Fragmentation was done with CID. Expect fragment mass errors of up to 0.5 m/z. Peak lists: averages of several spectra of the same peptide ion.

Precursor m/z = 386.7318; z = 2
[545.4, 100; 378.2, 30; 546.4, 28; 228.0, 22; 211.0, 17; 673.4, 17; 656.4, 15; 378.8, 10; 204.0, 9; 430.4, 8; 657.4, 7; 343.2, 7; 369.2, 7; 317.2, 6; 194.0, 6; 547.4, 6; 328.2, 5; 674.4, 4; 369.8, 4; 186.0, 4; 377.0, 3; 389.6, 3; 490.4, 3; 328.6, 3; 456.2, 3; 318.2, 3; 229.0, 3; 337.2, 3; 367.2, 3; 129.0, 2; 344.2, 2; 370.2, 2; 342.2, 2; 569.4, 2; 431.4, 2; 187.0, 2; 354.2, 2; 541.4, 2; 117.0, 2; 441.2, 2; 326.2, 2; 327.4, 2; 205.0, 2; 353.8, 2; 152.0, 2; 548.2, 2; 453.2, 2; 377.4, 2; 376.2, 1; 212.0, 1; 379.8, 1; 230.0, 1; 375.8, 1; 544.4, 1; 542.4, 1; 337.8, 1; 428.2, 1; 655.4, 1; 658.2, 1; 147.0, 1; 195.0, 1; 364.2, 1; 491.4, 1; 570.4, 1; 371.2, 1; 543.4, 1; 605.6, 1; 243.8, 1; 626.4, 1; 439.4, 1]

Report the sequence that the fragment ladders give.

In neutral form, the 2+ precursor at m/z 386.7318 has a mass of 771.449 Da.

The y series is read from the C-terminus and starts from water plus a proton (19.018):
y2 204.0: +185.0 = a gap that fits A + N, or G + K/Q (order open)
y3 317.2: +113.2 = L/I
y4 430.4: +113.2 = L/I
y5 545.4: +115.0 = D
y6 673.4: +128.0 = K/Q
Delta (MH+ - last y): 99.1 = V

b series, N-terminal end first, starting from the mass of a proton (1.007):
b2 228.0: +227.0 = a gap that fits A + R, or K/Q + V, or L/I + N (order open)
b3 343.2: +115.2 = D
b4 456.2: +113.0 = L/I
b5 569.4: +113.2 = L/I
MH+ less water exceeds the last b ion by 185.0, corresponding to a gap that fits A + N, or G + K/Q (order open)

Together the steps give V(K/Q)DLL{185.0}, with each open stretch written as its mass. I and L are not distinguished.

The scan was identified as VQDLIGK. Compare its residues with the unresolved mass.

185.0: GK, 185.116 by calculation
Whole peptide: calculated 771.449 Da, measured 771.449.

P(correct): 99%
Assignments: y5 at 545.4, parent-H2O 2+ at 378.2, y5 M+1 at 546.4, b2 at 228.0, b2-NH3 at 211.0, y6 at 673.4, y6-NH3 at 656.4, y2 at 204.0, y4 at 430.4, y6-NH3 M+1 at 657.4, b3 at 343.2, y3 at 317.2, y6 M+1 at 674.4, b4 at 456.2, y6 2+ at 337.2, y1-H2O at 129.0, b5 at 569.4, y4 M+1 at 431.4